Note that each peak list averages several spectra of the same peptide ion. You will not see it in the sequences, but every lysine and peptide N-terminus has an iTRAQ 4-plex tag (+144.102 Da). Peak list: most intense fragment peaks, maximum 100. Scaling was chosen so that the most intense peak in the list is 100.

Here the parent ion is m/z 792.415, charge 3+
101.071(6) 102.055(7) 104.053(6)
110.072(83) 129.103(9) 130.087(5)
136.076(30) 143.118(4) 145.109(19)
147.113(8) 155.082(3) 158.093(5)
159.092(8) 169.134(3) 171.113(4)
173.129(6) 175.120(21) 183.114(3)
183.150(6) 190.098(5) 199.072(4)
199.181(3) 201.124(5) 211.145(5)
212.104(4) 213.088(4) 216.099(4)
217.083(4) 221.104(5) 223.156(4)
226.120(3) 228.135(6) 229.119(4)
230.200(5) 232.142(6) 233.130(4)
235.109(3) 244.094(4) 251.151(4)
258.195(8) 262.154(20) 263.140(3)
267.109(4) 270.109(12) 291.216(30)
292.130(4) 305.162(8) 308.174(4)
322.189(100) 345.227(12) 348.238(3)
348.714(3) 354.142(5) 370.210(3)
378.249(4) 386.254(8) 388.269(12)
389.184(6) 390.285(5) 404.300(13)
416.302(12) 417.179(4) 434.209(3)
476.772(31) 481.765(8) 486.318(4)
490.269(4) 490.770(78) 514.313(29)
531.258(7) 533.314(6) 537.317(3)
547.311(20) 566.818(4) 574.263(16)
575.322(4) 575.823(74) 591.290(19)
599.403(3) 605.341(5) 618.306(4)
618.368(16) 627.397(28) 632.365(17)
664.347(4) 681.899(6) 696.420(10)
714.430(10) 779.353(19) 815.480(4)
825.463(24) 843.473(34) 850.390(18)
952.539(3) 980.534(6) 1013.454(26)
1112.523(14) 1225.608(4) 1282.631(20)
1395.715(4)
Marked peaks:
175.120	y1
322.189	y2
591.290	y5
779.353	y7
850.390	y8
1013.454	y9
1112.523	y10
1225.608	y11
1282.631	y12
1395.715	y13
258.195	b1
386.254	b2
514.313	b3
627.397	b4
714.430	b5
843.473	b6
980.534	b7
490.770	b7 2+
547.311	b8 2+
575.823	b9 2+
632.365	b10 2+
681.899	b11 2+
158.093	y1-NH3
305.162	y2-NH3
574.263	y5-NH3
696.420	b5-H2O
825.463	b6-H2O
481.765	b7-H2O 2+
566.818	b9-H2O 2+
230.200	a1
486.318	a3
599.403	a4
815.480	a6
952.539	a7
143.118	int(IG-CO)
155.082	int(PG)
171.113	int(IG)
173.129	int(IS-CO)
183.114	int(IS-H2O)
199.072	int(SE-H2O)
201.124	int(IS)
217.083	int(SE)
223.156	int(HI-CO)
235.109	int(YA)
251.151	int(HI)
263.140	int(VY)
267.109	int(EH)
270.109	int(PGD)
292.130	int(YAG)
308.174	int(HIG)
354.142	int(SEH)
370.210	int(QQI)
417.179	int(PGDF)
101.071	imm. Q
102.055	imm. E
104.053	imm. M
110.072	imm. H
136.076	imm. Y
145.109	intact tag
ID: IQQISEHIGIVYAGMPGDFR
Probability correct: 0.99
PTMs: only the fixed ones; Elemental formula: C104[13C]3H167N28[15N]O30S; Calculated monoisotopic mass: 2374.2225 Da; Bonds covered: 16 of 19

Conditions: The material is from Plasmodium falciparum. Peptide fragmentation: HCD.